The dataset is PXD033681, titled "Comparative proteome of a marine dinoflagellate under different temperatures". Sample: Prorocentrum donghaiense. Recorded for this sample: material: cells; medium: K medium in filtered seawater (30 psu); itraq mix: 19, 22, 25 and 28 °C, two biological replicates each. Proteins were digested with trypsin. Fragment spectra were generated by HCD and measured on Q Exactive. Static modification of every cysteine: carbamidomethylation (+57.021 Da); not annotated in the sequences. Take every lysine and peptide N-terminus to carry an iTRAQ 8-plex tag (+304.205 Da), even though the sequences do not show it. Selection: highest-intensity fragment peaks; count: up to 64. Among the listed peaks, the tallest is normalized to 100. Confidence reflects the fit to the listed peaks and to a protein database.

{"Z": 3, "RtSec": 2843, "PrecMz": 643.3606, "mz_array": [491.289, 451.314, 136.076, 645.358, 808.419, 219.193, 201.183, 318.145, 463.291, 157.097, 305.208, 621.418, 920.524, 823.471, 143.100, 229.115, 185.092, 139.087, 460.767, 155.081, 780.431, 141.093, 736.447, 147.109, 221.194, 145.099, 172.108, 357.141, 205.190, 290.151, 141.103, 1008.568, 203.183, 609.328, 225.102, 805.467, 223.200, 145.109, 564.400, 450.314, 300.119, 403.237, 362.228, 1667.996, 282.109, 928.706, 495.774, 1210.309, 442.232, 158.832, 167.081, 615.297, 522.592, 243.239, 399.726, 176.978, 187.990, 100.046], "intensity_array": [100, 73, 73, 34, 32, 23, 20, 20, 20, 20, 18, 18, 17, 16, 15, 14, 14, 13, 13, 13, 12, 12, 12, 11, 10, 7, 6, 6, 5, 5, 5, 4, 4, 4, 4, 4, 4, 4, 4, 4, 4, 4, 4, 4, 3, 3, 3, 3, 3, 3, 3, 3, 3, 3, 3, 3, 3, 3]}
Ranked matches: {"WPGYLSPSDGIK": "almost certain"}
Modified residues: only the fixed ones | Chemical formula: C76[13C]14H138N20[15N]2O24 | Monoisotopic mass: 1927.0665 Da | Matched intensity: 70% | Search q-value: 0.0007
Fragment assignments: 136.08 (Y immonium); 155.08 (int. PG); 157.10 (int. SP-CO); 167.08 (int. SP-H2O); 185.09 (int. SP); 305.21 (cleaved tag); 318.15 (int. PGY); 403.24 (y5-H2O 2+); 451.31 (y1); 460.77 (y6 2+); 463.29 (a1); 491.29 (b1); 495.77 (y7-NH3 2+); 564.40 (y2); 621.42 (y3); 645.36 (b3); 736.45 (y4); 780.43 (a4); 805.47 (y5-H2O); 808.42 (b4); 823.47 (y5); 920.52 (y6)